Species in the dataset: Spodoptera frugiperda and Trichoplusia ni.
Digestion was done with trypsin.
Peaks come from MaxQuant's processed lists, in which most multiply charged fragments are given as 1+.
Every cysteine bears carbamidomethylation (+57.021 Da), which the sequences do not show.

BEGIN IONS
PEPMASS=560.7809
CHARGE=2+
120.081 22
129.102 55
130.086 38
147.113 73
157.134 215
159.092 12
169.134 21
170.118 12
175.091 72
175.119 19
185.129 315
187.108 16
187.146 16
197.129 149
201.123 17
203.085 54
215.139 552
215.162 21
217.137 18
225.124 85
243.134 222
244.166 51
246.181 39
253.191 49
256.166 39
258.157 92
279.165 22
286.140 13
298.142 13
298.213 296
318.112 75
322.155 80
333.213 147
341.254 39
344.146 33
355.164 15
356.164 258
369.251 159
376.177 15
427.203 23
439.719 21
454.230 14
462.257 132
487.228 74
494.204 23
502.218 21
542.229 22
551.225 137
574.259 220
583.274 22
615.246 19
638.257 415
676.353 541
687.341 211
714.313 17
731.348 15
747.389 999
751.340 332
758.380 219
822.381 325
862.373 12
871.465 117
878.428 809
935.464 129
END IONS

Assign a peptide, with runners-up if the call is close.
1. ELMADVESVK (99%)

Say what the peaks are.
y1+ = 147.113, y2+ = 246.181, y3+ = 333.213, y4+ = 462.257, y6+ = 676.353, y7+ = 747.389, y8+ = 878.428, y8++ = 439.719, b2+ = 243.134, y1-H2O+ = 129.102, y1-NH3+ = 130.086, b2-H2O+ = 225.124, b3-H2O+ = 356.164, b4-H2O+ = 427.203, b5-H2O+ = 542.229, a2+ = 215.139, int(MA-CO) = 175.091, int(SV) = 187.108, int(MA) = 203.085, int(ADV) = 286.140, int(MAD) = 318.112, int(DVE) = 344.146